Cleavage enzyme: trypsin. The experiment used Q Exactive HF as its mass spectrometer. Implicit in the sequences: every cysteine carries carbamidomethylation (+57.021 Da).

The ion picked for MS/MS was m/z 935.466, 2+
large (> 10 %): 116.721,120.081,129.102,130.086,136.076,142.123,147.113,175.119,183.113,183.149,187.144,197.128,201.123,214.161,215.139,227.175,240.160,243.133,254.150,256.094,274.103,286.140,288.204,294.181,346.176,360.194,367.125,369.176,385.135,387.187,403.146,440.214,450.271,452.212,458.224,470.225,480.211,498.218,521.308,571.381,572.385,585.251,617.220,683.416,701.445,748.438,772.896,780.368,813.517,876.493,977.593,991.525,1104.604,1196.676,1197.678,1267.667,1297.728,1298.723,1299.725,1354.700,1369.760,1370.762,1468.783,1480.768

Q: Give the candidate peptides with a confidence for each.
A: {"EDGTISYIDGANIAGFVK": "confident, 99%"}

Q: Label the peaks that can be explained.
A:
ion	m/z
y1	147.11
y4	450.27
y5	521.31
y7	748.44
y9	876.49
y10	991.53
y11	1104.60
y12	1267.67
y13	1354.70
b4	403.15
y1-H2O	129.10
y1-NH3	130.09
b4-H2O	385.14
b5-H2O	498.22
b6-H2O	585.25
a3	274.10
internal IDG	286.14
internal DGTI	387.19
imm F	120.08
imm Y	136.08